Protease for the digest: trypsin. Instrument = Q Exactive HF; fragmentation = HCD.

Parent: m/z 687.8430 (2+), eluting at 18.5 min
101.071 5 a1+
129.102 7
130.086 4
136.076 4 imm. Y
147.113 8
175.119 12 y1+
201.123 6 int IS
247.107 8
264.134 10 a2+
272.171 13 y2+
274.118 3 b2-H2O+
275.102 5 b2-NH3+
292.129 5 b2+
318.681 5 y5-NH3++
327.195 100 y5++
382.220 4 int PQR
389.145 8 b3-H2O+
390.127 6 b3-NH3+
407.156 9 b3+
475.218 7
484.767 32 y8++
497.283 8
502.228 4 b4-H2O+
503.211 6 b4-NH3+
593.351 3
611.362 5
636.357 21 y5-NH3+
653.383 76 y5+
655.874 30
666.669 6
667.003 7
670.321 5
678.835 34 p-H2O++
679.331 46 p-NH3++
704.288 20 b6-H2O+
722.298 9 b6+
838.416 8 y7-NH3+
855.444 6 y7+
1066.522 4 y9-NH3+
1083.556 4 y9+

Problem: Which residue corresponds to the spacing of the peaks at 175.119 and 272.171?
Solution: They sit 97.052 apart, and that matches proline (P) (residue mass 97.053).

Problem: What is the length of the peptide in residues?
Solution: It has 11 residues.

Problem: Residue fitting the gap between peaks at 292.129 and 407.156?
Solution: The spacing of 115.027 matches aspartate (D), whose residue mass is 115.027.

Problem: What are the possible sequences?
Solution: QYDISDPQRPR
Probability correct: 99%

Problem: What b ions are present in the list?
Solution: b2, b3 and b6.

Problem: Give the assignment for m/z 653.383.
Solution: The peak at m/z 653.383 is the ion y5+, which here means the last 5 residues (PQRPR), charge 1+.